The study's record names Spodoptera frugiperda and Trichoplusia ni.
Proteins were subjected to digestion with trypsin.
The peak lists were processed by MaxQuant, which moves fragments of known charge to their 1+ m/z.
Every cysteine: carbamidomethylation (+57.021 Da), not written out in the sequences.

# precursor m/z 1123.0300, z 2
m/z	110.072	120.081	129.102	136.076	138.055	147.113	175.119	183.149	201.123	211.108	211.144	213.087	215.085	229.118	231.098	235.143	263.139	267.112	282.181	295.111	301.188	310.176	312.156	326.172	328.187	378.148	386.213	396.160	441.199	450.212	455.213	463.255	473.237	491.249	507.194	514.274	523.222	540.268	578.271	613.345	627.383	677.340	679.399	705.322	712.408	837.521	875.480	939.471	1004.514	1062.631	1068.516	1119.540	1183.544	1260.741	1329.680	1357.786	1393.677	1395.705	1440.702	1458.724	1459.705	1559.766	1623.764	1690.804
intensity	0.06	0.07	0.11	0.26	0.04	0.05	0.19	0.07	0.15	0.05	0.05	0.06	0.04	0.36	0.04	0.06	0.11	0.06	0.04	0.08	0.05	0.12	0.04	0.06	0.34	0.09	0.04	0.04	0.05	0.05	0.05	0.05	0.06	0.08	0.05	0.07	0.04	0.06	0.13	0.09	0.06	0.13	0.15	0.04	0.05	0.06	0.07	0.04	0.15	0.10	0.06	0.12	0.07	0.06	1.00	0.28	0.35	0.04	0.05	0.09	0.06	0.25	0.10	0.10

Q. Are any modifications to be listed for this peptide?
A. Yes, it bears oxidation on M17.

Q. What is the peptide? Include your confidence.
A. EVVYMTEPIDEYVVQQM(ox)R
Assignment confidence: confident
Could also be: none

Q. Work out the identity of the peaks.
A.
mz,ion
175.119,y1
450.212,y3
578.271,y4
677.340,y5
939.471,y7
1068.516,y8
1183.544,y9
1393.677,y11
1623.764,y13
229.118,b2
328.187,b3
491.249,b4
386.213,y3-CH4SO
514.274,y4-CH4SO
613.345,y5-CH4SO
712.408,y6-CH4SO
1004.514,y8-CH4SO
1119.540,y9-CH4SO
1329.680,y11-CH4SO
1458.724,y12-CH4SO
1559.766,y13-CH4SO
1690.804,y14-CH4SO
211.108,b2-H2O
310.176,b3-H2O
473.237,b4-H2O
705.322,b6-H2O
201.123,a2
463.255,a4
326.172,int. PID
378.148,int. YMT-H2O
396.160,int. YMT
455.213,int. EPID
136.076,immonium Y

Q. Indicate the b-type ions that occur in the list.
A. b2, b3 and b4.